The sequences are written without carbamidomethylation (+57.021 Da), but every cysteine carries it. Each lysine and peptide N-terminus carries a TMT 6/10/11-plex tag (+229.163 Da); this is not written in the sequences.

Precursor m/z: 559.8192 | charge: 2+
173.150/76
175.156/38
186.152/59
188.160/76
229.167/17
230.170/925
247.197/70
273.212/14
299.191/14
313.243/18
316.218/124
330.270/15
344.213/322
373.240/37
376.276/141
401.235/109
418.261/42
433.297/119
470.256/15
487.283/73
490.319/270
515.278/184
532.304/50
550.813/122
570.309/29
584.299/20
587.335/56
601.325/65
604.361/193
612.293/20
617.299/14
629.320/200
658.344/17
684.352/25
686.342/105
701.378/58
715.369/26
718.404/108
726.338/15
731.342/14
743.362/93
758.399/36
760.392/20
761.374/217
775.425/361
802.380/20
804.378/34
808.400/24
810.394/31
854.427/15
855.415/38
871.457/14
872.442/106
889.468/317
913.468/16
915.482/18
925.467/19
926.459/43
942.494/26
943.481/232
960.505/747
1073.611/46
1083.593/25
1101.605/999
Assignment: NGNNGGK (prob. 99%)
Calculated monoisotopic mass: 1117.6246 Da | Backbone bonds with an ion: 6 of 6 | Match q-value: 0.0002 | Observed mass: 1117.624 Da | Order taken from the database: none
Labelled peaks:
230.170 tag ion
775.425 y6
344.213 b1
490.319 y3
629.320 b4
604.361 y4
515.278 b3
376.276 y1
316.218 a1
550.813 p-H2O(2+)
433.297 y2
401.235 b2
718.404 y5
686.342 b5
743.362 b6
487.283 a3
601.325 a4
701.378 y5-NH3
587.335 y4-NH3
373.240 a2
758.399 y6-NH3
715.369 a6
612.293 b4-NH3
658.344 a5
726.338 b6-NH3

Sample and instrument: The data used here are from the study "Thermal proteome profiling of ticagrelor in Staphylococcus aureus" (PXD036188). The biological material was derived from Staphylococcus aureus. Conditions of this sample: tmt mix: ticagrelor doses and temperatures (2D thermal proteome profiling). Protein digestion was performed with trypsin. Spectra were acquired on Q Exactive.